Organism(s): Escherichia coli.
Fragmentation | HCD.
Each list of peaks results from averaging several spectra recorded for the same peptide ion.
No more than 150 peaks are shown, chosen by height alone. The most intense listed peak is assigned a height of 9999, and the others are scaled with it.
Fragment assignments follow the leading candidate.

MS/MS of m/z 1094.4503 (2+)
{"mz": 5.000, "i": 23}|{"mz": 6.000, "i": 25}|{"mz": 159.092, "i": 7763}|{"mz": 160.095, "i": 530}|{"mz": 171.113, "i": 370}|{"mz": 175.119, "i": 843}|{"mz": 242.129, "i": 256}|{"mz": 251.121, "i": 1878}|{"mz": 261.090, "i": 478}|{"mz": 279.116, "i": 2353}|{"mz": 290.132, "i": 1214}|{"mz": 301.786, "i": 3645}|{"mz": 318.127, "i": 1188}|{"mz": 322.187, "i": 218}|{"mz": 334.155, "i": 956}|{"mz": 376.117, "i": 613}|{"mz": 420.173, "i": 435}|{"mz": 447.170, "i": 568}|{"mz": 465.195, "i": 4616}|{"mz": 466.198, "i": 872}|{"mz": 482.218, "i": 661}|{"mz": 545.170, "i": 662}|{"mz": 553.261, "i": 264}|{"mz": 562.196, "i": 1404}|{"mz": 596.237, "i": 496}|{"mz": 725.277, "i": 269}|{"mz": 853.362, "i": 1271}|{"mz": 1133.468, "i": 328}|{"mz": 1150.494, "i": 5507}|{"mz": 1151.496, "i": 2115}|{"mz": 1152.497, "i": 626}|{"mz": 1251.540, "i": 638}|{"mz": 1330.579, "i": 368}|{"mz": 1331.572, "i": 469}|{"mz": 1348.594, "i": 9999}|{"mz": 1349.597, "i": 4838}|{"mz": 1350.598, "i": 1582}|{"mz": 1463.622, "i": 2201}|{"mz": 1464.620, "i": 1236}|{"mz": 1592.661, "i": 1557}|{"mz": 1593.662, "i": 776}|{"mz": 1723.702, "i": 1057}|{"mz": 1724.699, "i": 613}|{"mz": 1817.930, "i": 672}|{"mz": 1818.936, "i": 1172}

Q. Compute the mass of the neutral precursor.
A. Result 2186.886 Da; calc: (m/z − 1.00728) × 2.

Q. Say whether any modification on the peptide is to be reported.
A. Yes, list carbamidomethylation on C15.

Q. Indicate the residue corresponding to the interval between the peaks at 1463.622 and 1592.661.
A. They sit 129.039 apart, and that matches glutamate (E) (residue mass 129.043).

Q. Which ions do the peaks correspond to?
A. y(1) +R (175.119), y(2) +F (322.187), y(3) +C(+57.02) (482.218), y(6) +NQE (853.362), y(9) +PAE (1150.494), y(10) +T (1251.540), y(11) +P (1348.594), y(12) +D (1463.622), y(13) +E (1592.661), y(14) +M (1723.702), b(2) +MF (279.116), b(3) +W (465.195), b(4) +M (596.237), b(5) +E (725.277), y(9)-NH3 (1133.468), y(11)-H2O (1330.579), y(11)-NH3 (1331.572), a(2) (251.121), internal ME (261.090), internal WM-CO (290.132), internal WM (318.127), internal FW (334.155), internal MED (376.117), internal WME (447.170), internal WMED (562.196), imm W (159.092), imm W isotope (160.095), b(3) isotope (466.198), y(9) isotope (1151.496), y(9) 2nd isotope (1152.497), y(11) isotope (1349.597), y(11) 2nd isotope (1350.598), y(12) isotope (1464.620), y(13) isotope (1593.662), y(14) isotope (1724.699)

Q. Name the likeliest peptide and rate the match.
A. MFWMEDPTPAENQEC(+57.02)FR, 99%

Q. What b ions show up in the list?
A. b2, b3, b4 and b5.